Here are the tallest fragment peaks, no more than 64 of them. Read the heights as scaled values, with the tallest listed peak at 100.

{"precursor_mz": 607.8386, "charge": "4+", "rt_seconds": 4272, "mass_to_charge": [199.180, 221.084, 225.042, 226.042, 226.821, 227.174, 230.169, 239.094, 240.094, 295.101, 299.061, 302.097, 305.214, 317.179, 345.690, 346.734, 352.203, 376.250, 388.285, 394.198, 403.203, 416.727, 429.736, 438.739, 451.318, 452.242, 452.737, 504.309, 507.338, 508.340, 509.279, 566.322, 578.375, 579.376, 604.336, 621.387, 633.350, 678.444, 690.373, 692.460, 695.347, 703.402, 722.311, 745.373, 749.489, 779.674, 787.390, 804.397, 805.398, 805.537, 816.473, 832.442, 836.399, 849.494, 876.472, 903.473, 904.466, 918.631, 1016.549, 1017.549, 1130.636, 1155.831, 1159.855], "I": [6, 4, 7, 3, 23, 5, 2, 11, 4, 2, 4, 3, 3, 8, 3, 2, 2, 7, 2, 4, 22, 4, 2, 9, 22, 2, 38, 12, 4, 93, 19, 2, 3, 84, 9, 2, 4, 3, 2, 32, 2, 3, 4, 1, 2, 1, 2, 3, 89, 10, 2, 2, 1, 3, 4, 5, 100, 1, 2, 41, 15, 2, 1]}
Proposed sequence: (tmtpro)-AGGNVEAFVTTDNVAVGAK(tmtpro)
Confidence: 95%
Could also be: n/a
Chemical formula: C94[13C]14H176N24[15N]4O34; Calculated mass: 2427.3255 Da; Mass error: -0.1 ppm; Intensity explained: 17%; Bond coverage: 8 of 18; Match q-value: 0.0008; Measured neutral mass: 2427.325 Da; Residues whose order the peaks leave open: G2-N4, A7-V14, G17-A18
Peak labels:
  579.38 y3+
  451.32 y1+
  604.34 b4+
  376.25 b1+
  305.21 cleaved tag
  703.40 b5+
  678.44 y4+
  749.49 y5+
  832.44 b6+

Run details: The proteins underwent trypsin digestion. The data come from Orbitrap Fusion Lumos.